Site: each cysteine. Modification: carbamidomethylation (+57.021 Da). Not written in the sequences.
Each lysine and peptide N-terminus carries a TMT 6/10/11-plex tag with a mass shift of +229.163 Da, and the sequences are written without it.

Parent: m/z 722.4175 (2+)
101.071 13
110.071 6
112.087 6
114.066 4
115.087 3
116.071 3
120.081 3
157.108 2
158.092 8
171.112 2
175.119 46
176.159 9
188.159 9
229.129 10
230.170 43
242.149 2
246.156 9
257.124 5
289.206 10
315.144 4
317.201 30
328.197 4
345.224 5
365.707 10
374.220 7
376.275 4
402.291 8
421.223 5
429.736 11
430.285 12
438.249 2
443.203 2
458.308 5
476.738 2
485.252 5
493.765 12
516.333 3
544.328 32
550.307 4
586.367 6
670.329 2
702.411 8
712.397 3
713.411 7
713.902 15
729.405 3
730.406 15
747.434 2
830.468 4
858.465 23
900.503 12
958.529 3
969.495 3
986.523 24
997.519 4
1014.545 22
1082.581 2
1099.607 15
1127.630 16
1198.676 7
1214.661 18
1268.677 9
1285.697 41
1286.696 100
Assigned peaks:
175.119,y(1) +R
246.156,y(2) +A
345.224,y(3) +V
458.308,y(4) +L
586.367,y(5) +Q
900.503,y(7) +WQ
1014.545,y(8) +N
1127.630,y(9) +I
317.201,b(1) +S
430.285,b(2) +I
544.328,b(3) +N
730.406,b(4) +W
858.465,b(5) +Q
986.523,b(6) +Q
1099.607,b(7) +L
1198.676,b(8) +V
157.108,y(1)-H2O
158.092,y(1)-NH3
229.129,y(2)-NH3
328.197,y(3)-NH3
997.519,y(8)-NH3
712.397,b(4)-H2O
969.495,b(6)-NH3
1082.581,b(7)-NH3
289.206,a(1)
402.291,a(2)
516.333,a(3)
702.411,a(4)
830.468,a(5)
958.529,a(6)
713.411,prec-H2O(2+)
713.902,prec-NH3(2+)
171.112,internal-VA
242.149,internal-QL
257.124,internal-QQ
315.144,internal-WQ
443.203,internal-WQQ
101.071,imm. Q
112.087,imm. R-NH3
230.170,tag ion
Sequence: SINWQQLVAR [0.99]
Calculated monoisotopic mass: 1442.8197 Da
Error: +0.5 ppm
Explained intensity: 62%
Backbone bonds with an ion: 9 of 9
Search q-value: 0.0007
From protein: Uncharacterized protein (NEMVEDRAFT_v1g115630, A7SEW2)
Residues: 334-343
Order taken from the database: none

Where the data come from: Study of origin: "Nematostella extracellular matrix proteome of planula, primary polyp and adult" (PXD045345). Organism of origin: Nematostella vectensis. Protein cleavage by trypsin. Measurements were performed with Q Exactive as the instrument.